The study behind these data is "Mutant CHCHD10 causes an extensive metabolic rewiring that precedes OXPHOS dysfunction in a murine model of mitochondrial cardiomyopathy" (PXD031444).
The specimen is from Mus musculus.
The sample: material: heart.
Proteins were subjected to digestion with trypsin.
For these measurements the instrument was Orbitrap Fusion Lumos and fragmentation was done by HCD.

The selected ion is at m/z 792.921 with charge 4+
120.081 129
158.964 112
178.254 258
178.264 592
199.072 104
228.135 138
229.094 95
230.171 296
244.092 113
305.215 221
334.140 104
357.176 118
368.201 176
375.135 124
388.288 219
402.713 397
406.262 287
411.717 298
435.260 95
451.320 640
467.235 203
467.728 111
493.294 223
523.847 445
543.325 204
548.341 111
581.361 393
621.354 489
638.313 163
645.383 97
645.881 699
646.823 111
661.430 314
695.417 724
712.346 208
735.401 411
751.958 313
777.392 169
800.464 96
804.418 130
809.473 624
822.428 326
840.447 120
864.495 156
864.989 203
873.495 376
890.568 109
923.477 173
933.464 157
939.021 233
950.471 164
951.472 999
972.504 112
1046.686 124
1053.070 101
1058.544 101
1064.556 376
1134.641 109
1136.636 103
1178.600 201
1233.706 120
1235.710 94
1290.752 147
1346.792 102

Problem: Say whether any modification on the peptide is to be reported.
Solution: Yes, the peptide is modified: a TMTpro tag on the N-terminus, a TMTpro tag on K18 and a TMTpro tag on K19.

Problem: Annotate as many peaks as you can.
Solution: [(451.320, "y1"), (1046.686, "y3"), (523.847, "y3^2"), (581.361, "y4^2"), (1290.752, "y5"), (645.881, "y5^2"), (695.417, "y6^2"), (751.958, "y7^2"), (809.473, "y8^2"), (873.495, "y9^2"), (939.021, "y10^2"), (1053.070, "y12^2"), (406.262, "b1"), (493.294, "b2"), (621.354, "b3"), (735.401, "b4"), (822.428, "b5"), (951.472, "b6"), (1064.556, "b7"), (1178.600, "b8"), (800.464, "y8-H2O^2"), (864.495, "y9-H2O^2"), (864.989, "y9-NH3^2"), (804.418, "b5-H2O"), (933.464, "b6-H2O"), (923.477, "a6"), (228.135, "int LN"), (229.094, "int NN"), (244.092, "int QD"), (357.176, "int ELN"), (375.135, "int MQD"), (840.447, "int EDYK[TMTpro]"), (305.215, "intact tag")]

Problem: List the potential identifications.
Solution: [TMTpro]-TSQNSELNNMQDLVEDYK[TMTpro]K[TMTpro] (prob. 99%)

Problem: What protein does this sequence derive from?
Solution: Keratin, type II cytoskeletal 2 epidermal (KRT2, P35908, Homo sapiens), residues 248 to 266.

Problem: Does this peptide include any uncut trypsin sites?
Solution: Number missed: 1, directly after K18.

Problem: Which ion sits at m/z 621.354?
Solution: At m/z 621.354: b3, corresponding to the first 3 residues (TSQ), charge 1+.

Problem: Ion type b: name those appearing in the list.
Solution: b1, b2, b3, b4, b5, b6, b7 and b8.